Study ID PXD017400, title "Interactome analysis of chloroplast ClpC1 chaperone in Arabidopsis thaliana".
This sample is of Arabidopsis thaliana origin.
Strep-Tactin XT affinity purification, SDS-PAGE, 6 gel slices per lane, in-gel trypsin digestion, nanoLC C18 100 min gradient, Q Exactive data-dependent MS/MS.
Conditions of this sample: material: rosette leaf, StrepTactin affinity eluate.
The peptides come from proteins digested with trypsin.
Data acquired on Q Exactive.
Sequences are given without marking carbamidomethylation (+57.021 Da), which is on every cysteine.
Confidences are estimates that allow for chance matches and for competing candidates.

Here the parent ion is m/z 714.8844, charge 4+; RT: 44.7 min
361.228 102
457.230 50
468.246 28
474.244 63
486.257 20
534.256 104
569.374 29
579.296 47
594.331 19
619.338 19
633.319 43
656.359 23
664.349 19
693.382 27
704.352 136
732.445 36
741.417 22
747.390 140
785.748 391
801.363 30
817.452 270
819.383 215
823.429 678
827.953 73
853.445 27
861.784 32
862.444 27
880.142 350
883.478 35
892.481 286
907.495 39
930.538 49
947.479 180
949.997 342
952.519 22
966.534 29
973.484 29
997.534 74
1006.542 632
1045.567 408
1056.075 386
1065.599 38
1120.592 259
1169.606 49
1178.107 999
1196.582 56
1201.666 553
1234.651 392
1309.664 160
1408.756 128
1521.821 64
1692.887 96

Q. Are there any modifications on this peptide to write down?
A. None to report.

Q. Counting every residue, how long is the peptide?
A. Residues: 26.

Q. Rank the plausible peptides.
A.
* AFGIIDEVIDERPLELVKDAVGNESK [99%]

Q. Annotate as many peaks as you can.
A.
internal-IDEV 457.230
y9^2+ 474.244
y5 534.256
y6 633.319
y7 704.352
y20^3+ 747.390
y21^3+ 785.748
y8-H2O 801.363
y8 819.383
y22^3+ 823.429
y15^2+ 827.953
y24^3+ 880.142
y16-H2O^2+ 883.478
y16^2+ 892.481
y9 947.479
y17^2+ 949.997
y18-H2O^2+ 997.534
y18^2+ 1006.542
y19^2+ 1056.075
y20^2+ 1120.592
y21-NH3^2+ 1169.606
y21^2+ 1178.107
y22^2+ 1234.651